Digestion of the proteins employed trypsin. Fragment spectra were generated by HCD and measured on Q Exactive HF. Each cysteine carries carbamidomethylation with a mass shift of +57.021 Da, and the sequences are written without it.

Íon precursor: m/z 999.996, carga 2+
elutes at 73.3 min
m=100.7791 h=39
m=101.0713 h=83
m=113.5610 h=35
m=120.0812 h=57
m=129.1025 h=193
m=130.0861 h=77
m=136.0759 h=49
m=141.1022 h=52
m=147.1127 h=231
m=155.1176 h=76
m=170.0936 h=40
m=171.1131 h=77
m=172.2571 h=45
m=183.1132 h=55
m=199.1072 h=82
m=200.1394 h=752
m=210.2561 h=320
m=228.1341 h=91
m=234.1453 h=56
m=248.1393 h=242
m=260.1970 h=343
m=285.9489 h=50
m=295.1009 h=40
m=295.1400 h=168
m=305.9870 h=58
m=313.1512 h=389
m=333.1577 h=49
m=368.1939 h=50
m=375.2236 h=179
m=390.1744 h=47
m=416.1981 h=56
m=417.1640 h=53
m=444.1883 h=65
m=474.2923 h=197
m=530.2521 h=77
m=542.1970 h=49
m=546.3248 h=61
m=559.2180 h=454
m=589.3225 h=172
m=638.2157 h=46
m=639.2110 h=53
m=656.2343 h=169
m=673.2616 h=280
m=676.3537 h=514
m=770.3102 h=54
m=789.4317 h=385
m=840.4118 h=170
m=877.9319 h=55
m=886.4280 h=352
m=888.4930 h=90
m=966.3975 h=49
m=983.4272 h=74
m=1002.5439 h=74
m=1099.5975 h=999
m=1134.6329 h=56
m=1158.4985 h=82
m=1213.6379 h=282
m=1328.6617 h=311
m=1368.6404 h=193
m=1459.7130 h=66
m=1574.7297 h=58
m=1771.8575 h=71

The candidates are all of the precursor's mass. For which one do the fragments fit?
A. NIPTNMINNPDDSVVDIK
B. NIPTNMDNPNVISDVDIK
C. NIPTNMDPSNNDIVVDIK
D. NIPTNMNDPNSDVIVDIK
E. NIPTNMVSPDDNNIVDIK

Candidate B: NIPTNMDNPNVISDVDIK.

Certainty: 0.99
Annotated peaks: 147.1127 y1+, 260.1970 y2+, 375.2236 y3+, 474.2923 y4+, 589.3225 y5+, 676.3537 y6+, 789.4317 y7+, 888.4930 y8+, 1002.5439 y9+, 1099.5975 y10+, 1213.6379 y11+, 1328.6617 y12+, 1459.7130 y13+, 1771.8575 y16+, 886.4280 y16++, 228.1341 b2+, 129.1025 y1-H2O+, 130.0861 y1-NH3+, 200.1394 a2+, 171.1131 internal-PT-CO, 199.1072 internal-PT, 295.1400 internal-PTN-H2O, 313.1512 internal-PTN, 417.1640 internal-SDVD, 444.1883 internal-PTNM, 559.2180 internal-PTNMD, 673.2616 internal-PTNMDN